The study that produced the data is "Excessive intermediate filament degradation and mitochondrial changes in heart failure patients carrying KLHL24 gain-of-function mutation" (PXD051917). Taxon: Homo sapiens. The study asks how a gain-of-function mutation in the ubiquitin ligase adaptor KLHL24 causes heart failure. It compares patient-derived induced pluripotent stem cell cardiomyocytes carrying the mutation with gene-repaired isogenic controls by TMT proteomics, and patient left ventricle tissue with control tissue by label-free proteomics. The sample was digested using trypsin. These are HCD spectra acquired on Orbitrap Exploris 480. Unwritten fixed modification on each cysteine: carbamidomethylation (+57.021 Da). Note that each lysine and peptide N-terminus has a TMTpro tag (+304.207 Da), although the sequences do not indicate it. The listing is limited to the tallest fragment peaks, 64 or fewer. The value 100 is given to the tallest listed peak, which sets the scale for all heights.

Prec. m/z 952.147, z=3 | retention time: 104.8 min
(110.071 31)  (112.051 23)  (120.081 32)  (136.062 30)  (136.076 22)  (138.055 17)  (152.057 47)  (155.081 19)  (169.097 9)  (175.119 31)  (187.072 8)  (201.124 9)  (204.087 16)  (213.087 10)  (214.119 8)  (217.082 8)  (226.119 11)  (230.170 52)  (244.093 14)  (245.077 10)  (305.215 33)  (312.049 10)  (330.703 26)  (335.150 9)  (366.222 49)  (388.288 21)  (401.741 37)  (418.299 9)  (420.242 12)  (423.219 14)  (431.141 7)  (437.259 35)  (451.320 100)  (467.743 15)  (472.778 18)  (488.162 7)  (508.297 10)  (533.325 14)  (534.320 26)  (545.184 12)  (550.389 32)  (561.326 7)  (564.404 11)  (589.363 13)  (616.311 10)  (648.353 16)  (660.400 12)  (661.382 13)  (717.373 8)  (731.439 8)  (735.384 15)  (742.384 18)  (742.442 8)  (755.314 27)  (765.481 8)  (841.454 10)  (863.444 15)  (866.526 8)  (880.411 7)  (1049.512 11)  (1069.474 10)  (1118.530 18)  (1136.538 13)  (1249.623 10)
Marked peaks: {"y1+": 451.32, "y2+": 550.39, "y4+": 765.48, "y5+": 866.53, "b1+": 420.24, "b2+": 533.33, "b3+": 648.35, "b4+": 735.38, "b5+": 863.44, "b7+": 1049.51, "b8+": 1136.54, "b9+": 1249.62, "b4-H2O+": 717.37, "b8-H2O+": 1118.53, "imm F": 120.08, "tag ion": 305.22}
Proposed sequence: DLN[+0.9840]SQADSLMTSSAFDTSQVK
Confidence: firm, 99%
Modified residues: deamidation on N3
Chemical formula: C108[13C]14H198N26[15N]4O45S
Organism: Homo sapiens
Measured neutral mass: 2853.419 Da